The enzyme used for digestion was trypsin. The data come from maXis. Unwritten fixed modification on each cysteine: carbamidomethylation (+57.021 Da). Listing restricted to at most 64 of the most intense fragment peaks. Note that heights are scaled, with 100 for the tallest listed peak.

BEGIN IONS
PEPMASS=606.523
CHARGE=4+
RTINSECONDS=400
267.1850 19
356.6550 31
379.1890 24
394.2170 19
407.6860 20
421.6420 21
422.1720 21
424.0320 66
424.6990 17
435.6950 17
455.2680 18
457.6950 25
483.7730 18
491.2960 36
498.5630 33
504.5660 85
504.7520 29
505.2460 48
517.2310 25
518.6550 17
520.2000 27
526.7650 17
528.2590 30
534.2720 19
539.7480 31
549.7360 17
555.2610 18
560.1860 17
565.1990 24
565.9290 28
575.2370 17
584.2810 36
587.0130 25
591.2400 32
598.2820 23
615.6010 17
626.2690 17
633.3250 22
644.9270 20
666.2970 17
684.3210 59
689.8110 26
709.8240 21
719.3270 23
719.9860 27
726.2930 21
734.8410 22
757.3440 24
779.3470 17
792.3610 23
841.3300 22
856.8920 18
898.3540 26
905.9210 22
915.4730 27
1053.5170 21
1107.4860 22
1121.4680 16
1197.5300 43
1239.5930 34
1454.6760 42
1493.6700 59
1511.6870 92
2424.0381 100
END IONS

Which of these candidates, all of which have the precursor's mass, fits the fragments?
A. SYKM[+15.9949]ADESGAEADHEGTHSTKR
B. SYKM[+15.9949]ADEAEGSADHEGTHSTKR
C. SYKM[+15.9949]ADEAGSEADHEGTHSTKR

Choice C (SYKM[+15.9949]ADEAGSEADHEGTHSTKR).

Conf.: fairly confident, 90%
Ion assignments:
mz,ion
356.6550,b6++
491.2960,y4+
504.5660,y14+++
520.2000,b10-NH3++
526.7650,y9++
584.2810,y10++
644.9270,b18+++
684.3210,y12++
719.3270,y13-NH3++
779.3470,y21+++
841.3300,b7+
898.3540,b17++
915.4730,y8+
1454.6760,y13+
1493.6700,y14-H2O+
1511.6870,y14+